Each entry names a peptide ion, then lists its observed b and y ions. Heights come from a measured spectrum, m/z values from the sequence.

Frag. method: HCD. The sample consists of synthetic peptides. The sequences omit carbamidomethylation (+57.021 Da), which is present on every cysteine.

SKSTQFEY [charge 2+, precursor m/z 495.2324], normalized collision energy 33
182.0812	100	y_1
216.1343	20	b_2
266.6399	4	b_5++
303.1663	5	b_3
311.1237	3	y_2
404.2140	4	b_4
458.1922	3	y_3
532.2725	25	b_5
679.3409	18	b_6
808.3835	12	b_7

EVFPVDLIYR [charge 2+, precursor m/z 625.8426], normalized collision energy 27
175.1190	2	y_1
229.1183	32	b_2
338.1823	4	y_2
376.1867	5	b_3
438.2529	71	y_7++
451.2664	5	y_3
511.7871	55	y_8++
564.3504	7	y_4
679.3774	23	y_5
778.4457	13	y_6
875.4985	100	y_7
1022.5670	27	y_8

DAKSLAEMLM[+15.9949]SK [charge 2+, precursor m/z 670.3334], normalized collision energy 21
147.1128	3	y_1
234.1448	15	y_2
315.1663	26	b_3
381.1802	17	y_3
402.1983	19	b_4
494.2643	9	y_4
515.2824	30	b_5
577.3014	85	y_10++
586.3195	23	b_6
612.8199	100	y_11++
625.3048	29	y_5
715.3621	15	b_7
754.3474	27	y_6
825.3845	63	y_7
846.4026	5	b_8
938.4686	29	y_8
959.4866	10	b_9
1025.5006	87	y_9
1106.5221	11	b_10
1193.5541	6	b_11

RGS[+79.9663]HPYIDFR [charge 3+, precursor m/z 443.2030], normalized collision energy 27
175.1190	4	y_1
214.1299	3	b_2
259.5972	10	b_4++
308.1236	3	b_5++
322.1874	100	y_2
381.1282	1	b_3
389.6552	8	b_6++
405.7109	82	y_6++
437.2143	16	y_3
446.1973	3	b_7++
503.7108	19	b_8++
518.1871	6	b_4
550.2984	47	y_4
713.3617	42	y_5
778.3032	1	b_6
810.4145	21	y_6

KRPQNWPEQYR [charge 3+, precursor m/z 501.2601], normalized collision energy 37
175.1190	17	y_1
255.6610	1	b_4++
285.2033	5	b_2
312.6824	2	b_5++
338.1823	5	y_2
346.6718	9	y_5++
382.2561	1	b_3
405.7221	1	b_6++
466.2408	20	y_3
510.3147	8	b_4
595.2834	25	y_4
624.3576	28	b_5
664.3307	2	b_10++
687.3391	3	y_10++
692.3362	100	y_5
810.4370	3	b_6
878.4155	4	y_6
992.4584	2	y_7

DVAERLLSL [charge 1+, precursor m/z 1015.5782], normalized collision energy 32
215.1026	5	b_2
286.1397	6	b_3
415.1823	9	b_4
571.2834	29	b_5
601.4032	24	y_5
684.3675	9	b_6
730.4457	4	y_6
797.4516	8	b_7
801.4828	6	y_7
884.4836	12	b_8
900.5513	100	y_8

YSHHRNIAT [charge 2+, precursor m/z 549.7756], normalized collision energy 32
120.0655	8	y_1
191.1026	5	y_2
251.1026	5	b_2
356.1985	10	y_6++
388.1616	24	b_3
398.1859	67	b_6++
424.7279	99	y_7++
454.7279	77	b_7++
468.2439	35	y_8++
490.2465	81	b_8++
525.2205	4	b_4
574.3307	30	y_5
681.3216	6	b_5
711.3896	100	y_6
795.3645	13	b_6
848.4485	21	y_7
908.4485	6	b_7
935.4806	7	y_8
979.4857	3	b_8

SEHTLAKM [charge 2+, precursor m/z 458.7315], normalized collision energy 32
150.0583	100	y_1
217.0819	27	b_2
278.1533	57	y_2
349.1904	27	y_3
350.6942	78	y_6++
354.1408	67	b_3
455.1885	91	b_4
462.2745	20	y_4
563.3221	43	y_5
568.2725	60	b_5
639.3097	70	b_6
700.3810	25	y_6

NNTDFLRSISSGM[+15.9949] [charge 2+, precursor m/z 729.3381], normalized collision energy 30
166.0532	97	y_1
223.0747	100	y_2
229.0931	64	b_2
310.1067	57	y_3
330.1408	15	b_3
397.1388	52	y_4
445.1678	15	b_4
615.2952	10	y_11++
753.3560	32	y_7
866.4400	36	y_8
948.4534	14	b_8
1013.5084	26	y_9
1061.5375	45	b_9
1128.5354	41	y_10
1148.5695	23	b_10
1229.5830	36	y_11
1235.6014	14	b_11
1292.6229	24	b_12

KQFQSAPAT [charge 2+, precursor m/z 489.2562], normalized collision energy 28
120.0655	39	y_1
191.1026	3	y_2
266.6476	2	b_4++
288.1554	85	y_3
310.1635	3	b_5++
345.6821	7	b_6++
359.1925	3	y_4
394.2085	5	b_7++
532.2878	10	b_4
619.3198	10	b_5
690.3569	100	b_6
858.4468	43	b_8

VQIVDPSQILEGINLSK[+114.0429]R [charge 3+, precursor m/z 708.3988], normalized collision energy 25
175.1190	3	y_1
228.1343	59	b_2
341.2183	23	b_3
366.2116	2	y_5++
417.2568	2	y_2
440.2867	5	b_4
451.2643	1	y_7++
504.2889	7	y_3
515.7856	3	y_8++
555.3137	6	b_5
572.3276	2	y_9++
617.3729	4	y_4
692.8990	2	y_11++
731.4158	19	y_5
739.3985	2	b_7
784.9414	43	y_13++
842.4548	35	y_14++
844.4999	4	y_6
867.4570	9	b_8
891.9891	56	y_15++
901.5214	21	y_7
948.5311	100	y_16++
980.5411	9	b_9
1012.5604	3	y_17++
1030.5640	14	y_8
1093.6252	2	b_10
1143.6481	12	y_9
1256.7321	3	y_10
1279.6892	4	b_12

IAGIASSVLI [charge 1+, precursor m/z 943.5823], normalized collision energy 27
185.1284	1	b_2
242.1499	11	b_3
245.1860	7	y_2
344.2544	1	y_3
355.2340	15	b_4
426.2711	21	b_5
513.3031	12	b_6
518.3184	5	y_5
589.3555	9	y_6
600.3351	20	b_7
699.4036	100	b_8
759.4611	4	y_8
812.4876	42	b_9
830.4982	2	y_9